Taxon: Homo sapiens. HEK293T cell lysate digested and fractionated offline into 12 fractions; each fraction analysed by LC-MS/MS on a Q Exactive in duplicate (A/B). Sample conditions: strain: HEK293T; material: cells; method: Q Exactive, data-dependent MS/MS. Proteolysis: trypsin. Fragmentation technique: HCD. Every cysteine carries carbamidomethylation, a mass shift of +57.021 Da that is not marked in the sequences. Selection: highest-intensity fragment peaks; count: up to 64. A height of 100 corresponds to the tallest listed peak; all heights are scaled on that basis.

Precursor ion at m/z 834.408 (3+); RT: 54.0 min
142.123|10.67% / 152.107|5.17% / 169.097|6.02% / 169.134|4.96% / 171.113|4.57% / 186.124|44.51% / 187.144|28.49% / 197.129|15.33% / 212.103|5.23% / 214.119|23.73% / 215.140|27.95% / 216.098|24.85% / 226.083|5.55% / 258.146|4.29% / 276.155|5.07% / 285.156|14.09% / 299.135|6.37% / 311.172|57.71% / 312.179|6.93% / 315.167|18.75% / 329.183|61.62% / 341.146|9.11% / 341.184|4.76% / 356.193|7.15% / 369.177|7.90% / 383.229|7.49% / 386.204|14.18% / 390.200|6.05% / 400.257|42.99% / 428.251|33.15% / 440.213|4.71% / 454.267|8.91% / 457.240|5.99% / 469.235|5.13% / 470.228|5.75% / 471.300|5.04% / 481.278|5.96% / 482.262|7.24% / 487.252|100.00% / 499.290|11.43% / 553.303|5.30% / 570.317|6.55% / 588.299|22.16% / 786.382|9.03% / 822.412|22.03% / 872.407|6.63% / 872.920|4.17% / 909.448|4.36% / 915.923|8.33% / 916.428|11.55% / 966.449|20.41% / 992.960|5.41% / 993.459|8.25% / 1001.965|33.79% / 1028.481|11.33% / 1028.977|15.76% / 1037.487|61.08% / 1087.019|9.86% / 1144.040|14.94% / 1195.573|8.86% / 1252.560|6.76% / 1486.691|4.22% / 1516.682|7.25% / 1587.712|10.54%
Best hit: LTNVAATSGDGYRGQTSPHTPNEK
Estimated confidence: 0.99
Other candidates: none found
Modified residues: none
Chemical formula: C104H165N33O39
Calculated monoisotopic mass: 2500.1942 Da
Intensity explained: 86%
Backbone bonds with an ion: 15 of 23
Protein match: Prolyl 3-hydroxylase 1 (P3H1, Q32P28)
Measured neutral mass: 2500.202 Da
Order not fixed by the main ion series: L1-T2, G9-D10, G11-R13, G14-T16, P18-H19, E23-K24
Labelled peaks: 276.16 (y(2)), 390.20 (y(3)), 487.25 (y(4)), 588.30 (y(5)), 822.41 (y(7)), 909.45 (y(8)), 1195.57 (y(11)), 786.38 (y(14)^2+), 872.41 (y(16)^2+), 915.92 (y(17)^2+), 966.45 (y(18)^2+), 1001.97 (y(19)^2+), 1037.49 (y(20)^2+), 1087.02 (y(21)^2+), 1144.04 (y(22)^2+), 215.14 (b(2)), 329.18 (b(3)), 428.25 (b(4)), 499.29 (b(5)), 258.15 (y(2)-H2O), 470.23 (y(4)-NH3), 993.46 (y(9)-NH3), 992.96 (y(19)-H2O^2+), 1028.48 (y(20)-H2O^2+), 1028.98 (y(20)-NH3^2+), 197.13 (b(2)-H2O), 311.17 (b(3)-H2O), 481.28 (b(5)-H2O), 482.26 (b(5)-NH3), 553.30 (b(6)-NH3), 187.14 (a(2)), 400.26 (a(4)), 171.11 (int(VA)), 186.12 (int(NV-CO)), 212.10 (int(PN)), 214.12 (int(NV)), 216.10 (int(TN)), 285.16 (int(NVA)), 315.17 (int(TNV)), 341.15 (int(PNE)), 356.19 (int(NVAA)), 386.20 (int(TNVA)), 916.43 (y(17)^2+ isotope)